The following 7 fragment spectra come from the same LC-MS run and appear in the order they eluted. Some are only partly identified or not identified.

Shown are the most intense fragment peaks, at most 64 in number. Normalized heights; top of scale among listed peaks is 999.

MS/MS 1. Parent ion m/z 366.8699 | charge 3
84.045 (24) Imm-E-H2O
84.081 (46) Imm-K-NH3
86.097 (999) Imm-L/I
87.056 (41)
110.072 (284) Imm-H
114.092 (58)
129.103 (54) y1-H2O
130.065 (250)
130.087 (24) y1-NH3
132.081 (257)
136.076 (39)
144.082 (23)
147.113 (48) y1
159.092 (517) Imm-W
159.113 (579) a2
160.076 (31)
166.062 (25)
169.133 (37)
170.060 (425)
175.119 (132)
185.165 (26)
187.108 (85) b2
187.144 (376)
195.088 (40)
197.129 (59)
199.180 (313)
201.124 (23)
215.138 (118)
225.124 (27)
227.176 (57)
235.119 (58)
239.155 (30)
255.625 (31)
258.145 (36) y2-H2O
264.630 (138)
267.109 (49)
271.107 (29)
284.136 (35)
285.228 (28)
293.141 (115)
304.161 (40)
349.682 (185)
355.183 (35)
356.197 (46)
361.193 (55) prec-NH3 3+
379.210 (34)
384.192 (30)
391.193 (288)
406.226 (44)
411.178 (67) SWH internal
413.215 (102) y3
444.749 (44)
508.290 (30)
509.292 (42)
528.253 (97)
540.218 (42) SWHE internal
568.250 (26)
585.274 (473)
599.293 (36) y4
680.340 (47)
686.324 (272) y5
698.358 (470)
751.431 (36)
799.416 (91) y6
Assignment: SVLLSWHEK, probability 90%
PTMs: none
Elemental formula: C51H79N13O14
Matched intensity: 41%
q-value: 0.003
Cleavage: one end was not made by the enzyme

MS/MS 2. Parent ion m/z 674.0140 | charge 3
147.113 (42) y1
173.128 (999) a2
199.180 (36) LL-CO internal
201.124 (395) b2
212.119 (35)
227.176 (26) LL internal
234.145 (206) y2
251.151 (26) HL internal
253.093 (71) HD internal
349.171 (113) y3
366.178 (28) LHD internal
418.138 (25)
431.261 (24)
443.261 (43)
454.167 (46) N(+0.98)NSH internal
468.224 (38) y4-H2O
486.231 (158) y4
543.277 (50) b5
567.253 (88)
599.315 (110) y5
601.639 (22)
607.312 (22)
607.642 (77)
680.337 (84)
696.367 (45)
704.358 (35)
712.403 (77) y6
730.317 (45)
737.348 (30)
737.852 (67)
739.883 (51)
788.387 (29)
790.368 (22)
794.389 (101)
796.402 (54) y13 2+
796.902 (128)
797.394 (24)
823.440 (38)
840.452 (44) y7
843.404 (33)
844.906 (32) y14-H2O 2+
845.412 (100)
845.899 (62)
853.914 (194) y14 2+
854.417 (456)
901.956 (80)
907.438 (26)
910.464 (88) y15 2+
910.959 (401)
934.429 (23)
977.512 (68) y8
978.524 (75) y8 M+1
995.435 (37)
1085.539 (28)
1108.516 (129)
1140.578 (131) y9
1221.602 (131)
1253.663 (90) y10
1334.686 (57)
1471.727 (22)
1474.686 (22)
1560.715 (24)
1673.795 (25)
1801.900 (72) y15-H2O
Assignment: SLLN(+0.98)NSHLYHQILHDSK, probability 60% / SLLNN(+0.98)SHLYHQILHDSK, probability 40%
Too few site-determining ions to place the modification firmly.

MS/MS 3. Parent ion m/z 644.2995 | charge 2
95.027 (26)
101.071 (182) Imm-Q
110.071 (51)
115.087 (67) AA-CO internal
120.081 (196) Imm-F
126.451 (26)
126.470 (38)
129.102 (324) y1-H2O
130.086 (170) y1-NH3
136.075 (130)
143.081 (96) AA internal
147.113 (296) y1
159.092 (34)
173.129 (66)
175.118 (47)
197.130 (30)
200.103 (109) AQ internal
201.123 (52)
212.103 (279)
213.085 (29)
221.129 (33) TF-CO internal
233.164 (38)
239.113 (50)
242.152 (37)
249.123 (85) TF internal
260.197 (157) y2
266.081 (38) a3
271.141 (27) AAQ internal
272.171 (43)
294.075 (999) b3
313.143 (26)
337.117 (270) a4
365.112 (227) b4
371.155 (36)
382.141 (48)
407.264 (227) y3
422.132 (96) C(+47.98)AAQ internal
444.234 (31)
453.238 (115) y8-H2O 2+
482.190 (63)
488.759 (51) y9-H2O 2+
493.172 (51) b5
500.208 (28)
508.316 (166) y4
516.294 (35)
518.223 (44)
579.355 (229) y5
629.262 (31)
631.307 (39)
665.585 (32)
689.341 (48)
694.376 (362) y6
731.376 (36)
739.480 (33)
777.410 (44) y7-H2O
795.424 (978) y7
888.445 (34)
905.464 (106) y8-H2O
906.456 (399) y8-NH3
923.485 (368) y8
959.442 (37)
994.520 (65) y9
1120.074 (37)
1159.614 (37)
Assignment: AC(+47.98)AAQTDATFLK, probability 80%

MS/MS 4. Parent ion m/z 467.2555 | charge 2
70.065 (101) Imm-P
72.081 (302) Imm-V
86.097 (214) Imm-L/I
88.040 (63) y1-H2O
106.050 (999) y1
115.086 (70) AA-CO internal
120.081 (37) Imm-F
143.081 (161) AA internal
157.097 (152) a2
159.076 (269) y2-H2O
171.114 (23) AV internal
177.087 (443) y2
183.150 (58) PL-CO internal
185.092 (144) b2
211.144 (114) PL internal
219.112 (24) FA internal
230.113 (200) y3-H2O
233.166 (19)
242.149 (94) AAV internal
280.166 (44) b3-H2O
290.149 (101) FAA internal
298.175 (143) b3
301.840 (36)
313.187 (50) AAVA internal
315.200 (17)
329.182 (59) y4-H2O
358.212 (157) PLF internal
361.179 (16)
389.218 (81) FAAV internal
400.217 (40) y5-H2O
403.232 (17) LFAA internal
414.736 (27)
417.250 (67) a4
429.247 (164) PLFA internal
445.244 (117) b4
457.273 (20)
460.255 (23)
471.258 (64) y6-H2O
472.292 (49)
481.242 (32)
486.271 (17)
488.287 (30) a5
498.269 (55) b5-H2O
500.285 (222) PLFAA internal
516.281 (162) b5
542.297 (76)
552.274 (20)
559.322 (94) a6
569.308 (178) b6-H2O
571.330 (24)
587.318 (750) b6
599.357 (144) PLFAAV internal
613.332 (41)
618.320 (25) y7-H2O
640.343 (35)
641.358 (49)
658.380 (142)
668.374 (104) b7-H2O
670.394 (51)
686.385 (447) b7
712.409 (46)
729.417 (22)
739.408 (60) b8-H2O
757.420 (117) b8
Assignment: SPLFAAVAAS, probability 99%
PTMs: none
Elemental formula: C43H68N10O13
Matched intensity: 90%
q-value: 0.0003
Cleavage: one end was not made by the enzyme

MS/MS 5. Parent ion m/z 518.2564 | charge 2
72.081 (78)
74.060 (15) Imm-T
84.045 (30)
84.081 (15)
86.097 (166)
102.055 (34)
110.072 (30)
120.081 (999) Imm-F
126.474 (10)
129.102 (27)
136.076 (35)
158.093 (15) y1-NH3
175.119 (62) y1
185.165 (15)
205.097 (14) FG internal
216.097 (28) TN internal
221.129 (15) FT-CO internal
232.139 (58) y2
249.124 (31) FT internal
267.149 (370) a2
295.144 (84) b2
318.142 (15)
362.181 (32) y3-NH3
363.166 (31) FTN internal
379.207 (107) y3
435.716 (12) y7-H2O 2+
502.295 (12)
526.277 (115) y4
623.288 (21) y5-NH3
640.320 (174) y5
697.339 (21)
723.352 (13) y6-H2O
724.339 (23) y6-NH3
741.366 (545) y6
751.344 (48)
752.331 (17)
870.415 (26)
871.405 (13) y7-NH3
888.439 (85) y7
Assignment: FFTNFFGR, probability 99%
PTMs: none
Elemental formula: C52H66N12O11
Matched intensity: 83%
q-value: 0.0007

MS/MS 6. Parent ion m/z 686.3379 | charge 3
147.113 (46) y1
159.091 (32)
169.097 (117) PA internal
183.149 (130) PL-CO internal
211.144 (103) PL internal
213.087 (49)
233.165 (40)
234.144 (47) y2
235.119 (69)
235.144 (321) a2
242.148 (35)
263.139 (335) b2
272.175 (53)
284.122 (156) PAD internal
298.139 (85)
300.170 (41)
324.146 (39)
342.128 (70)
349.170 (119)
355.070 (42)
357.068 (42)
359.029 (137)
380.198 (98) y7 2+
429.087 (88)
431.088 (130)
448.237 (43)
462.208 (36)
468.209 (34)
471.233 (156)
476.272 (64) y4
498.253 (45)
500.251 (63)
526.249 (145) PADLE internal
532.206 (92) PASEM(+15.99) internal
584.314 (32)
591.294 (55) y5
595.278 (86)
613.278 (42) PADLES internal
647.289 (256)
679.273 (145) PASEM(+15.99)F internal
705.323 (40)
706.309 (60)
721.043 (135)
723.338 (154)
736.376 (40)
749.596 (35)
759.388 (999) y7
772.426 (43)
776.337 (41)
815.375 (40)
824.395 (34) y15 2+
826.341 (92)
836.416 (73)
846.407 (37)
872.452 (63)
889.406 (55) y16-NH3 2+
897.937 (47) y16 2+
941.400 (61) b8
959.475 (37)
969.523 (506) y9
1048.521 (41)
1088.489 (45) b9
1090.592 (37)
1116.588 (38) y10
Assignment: VYFPASEM(+15.99)FPLPADLESK, probability 98%
PTMs: oxidation on M8
Elemental formula: C96H141N19O29S
Matched intensity: 57%
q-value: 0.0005
Cleavage: one end was not made by the enzyme

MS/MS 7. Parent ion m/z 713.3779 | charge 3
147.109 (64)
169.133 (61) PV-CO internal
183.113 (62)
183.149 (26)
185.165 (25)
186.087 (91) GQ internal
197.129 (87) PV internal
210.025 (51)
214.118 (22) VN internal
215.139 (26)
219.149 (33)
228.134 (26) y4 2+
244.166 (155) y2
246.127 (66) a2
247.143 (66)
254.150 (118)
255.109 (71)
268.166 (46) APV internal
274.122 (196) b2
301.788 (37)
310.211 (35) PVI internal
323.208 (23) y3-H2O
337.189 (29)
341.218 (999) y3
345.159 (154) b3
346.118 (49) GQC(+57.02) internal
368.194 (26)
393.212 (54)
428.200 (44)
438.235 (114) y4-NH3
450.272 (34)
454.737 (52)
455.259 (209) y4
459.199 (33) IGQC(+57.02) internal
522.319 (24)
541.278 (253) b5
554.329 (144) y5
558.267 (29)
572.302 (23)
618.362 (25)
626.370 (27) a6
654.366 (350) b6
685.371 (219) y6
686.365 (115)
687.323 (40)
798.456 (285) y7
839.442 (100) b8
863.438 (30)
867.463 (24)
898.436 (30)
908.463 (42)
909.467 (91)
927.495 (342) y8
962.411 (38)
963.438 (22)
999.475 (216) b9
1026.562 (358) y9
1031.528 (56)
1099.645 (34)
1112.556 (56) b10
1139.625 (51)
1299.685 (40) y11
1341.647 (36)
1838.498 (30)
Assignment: LC(+57.02)APVIGQC(+57.02)LVELMVNPPK, probability 99%
PTMs: carbamidomethylation on C2 and carbamidomethylation on C9
Elemental formula: C94H160N24O26S3
Matched intensity: 75%
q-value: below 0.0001
Cleavage: one end was not made by the enzyme

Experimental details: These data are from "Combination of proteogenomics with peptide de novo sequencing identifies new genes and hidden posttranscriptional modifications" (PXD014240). Source organism: Sordaria macrospora. Recorded for this sample: strain: R19027 (wild type); genotype: wild type; genome: PRJNA391581; material: mycelium; time: 7 days; medium: BMM liquid medium; method: trypsin digestion, pH 8. The proteins had been digested by trypsin.